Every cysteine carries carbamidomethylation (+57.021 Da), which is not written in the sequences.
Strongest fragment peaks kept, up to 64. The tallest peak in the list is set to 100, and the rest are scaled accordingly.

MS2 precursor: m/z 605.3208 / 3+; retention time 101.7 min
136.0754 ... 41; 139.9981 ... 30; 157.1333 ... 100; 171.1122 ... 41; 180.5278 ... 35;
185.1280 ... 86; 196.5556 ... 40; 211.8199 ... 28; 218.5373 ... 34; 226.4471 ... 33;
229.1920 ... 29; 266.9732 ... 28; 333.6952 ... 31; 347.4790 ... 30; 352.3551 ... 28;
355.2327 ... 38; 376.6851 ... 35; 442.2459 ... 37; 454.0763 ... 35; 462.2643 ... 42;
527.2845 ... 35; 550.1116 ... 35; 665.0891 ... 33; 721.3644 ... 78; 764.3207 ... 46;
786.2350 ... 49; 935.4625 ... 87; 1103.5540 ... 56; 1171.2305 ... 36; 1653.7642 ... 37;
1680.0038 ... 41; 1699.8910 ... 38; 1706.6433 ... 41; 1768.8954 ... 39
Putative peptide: AIVAIENPADVCVISSR
Assignment confidence: 0.90
Elemental formula: C77H132N22O26S; Error: +0.1 ppm; Explained intensity: 34%; Protein: Small ribosomal subunit protein uS2 (rpsa, Q4QY71); Location: 64-80; Species: Sparus aurata; Measured neutral mass: 1812.941 Da; Order not shown by the fragments: A1-I2, V3-A4, I5-N7, P8-A9, D10-V11, C12-V13, I14-R17
Marked peaks: 157.1333 -> a2, 185.1280 -> b2, 355.2327 -> b4, 462.2643 -> y4, 721.3644 -> y6, 935.4625 -> y8, 1103.5540 -> y10

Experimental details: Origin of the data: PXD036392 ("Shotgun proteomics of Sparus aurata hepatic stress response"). Organism of origin: Sparus aurata. The sample: material: liver; trial: overcrowding; time: 54 days. Digestion protease: trypsin. The mass spectrometer used for acquisition was Q Exactive.